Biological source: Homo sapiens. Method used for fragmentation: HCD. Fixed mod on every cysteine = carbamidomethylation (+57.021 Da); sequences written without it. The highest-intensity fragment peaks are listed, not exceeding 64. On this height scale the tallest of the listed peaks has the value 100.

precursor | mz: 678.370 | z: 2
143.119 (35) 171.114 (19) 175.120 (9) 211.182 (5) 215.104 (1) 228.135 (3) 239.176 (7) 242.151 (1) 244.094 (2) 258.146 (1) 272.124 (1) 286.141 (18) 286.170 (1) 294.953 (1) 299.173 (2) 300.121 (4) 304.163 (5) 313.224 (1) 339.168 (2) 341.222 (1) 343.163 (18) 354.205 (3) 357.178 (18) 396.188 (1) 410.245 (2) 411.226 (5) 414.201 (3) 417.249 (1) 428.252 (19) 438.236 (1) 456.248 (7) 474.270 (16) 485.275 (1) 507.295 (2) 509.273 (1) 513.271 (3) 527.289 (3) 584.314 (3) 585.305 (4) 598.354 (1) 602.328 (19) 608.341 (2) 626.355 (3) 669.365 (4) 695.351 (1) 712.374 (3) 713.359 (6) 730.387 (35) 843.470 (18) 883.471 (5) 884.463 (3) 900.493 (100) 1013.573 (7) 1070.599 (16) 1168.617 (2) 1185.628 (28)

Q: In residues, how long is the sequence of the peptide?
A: 13 amino acid residues.

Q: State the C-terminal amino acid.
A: It is arginine (R).

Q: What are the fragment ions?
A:
y1 175.120
y2 304.163
y3 417.249
y4 474.270
y5 602.328
y6 730.387
y7 843.470
y8 900.493
y9 1013.573
y9(2+) 507.295
y10 1070.599
y11 1185.628
b2 171.114
b3 286.141
b4 343.163
b5 456.248
b6 513.271
b7 626.355
y5-H2O 584.314
y5-NH3 585.305
y6-H2O 712.374
y6-NH3 713.359
y8-NH3 883.471
y10-NH3(2+) 527.289
b5-H2O 438.236
b7-H2O 608.341
a2 143.119
a3 258.146
a5 428.252
a6 485.275
a7 598.354
p-H2O(2+) 669.365
internal VD 215.104
internal GLG 228.135
internal LQ 242.151
internal VDG 272.124
internal GLQ 299.173
internal GLGL 341.222

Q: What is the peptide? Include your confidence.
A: AVDGLGLQQGLER
Match probability: 0.99

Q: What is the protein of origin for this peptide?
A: ADP-ribosylation factor-like protein 4D (ARL4D, P49703), residues 170 to 182.

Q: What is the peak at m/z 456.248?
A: m/z 456.248 is due to b5, that is, the first 5 residues (AVDGL), charge 1+.

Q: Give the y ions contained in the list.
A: y1, y2, y3, y4, y5, y6, y7, y8, y9, y10 and y11.

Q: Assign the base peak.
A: m/z 900.493 is y8: the last 8 residues (GLQQGLER), charge 1+.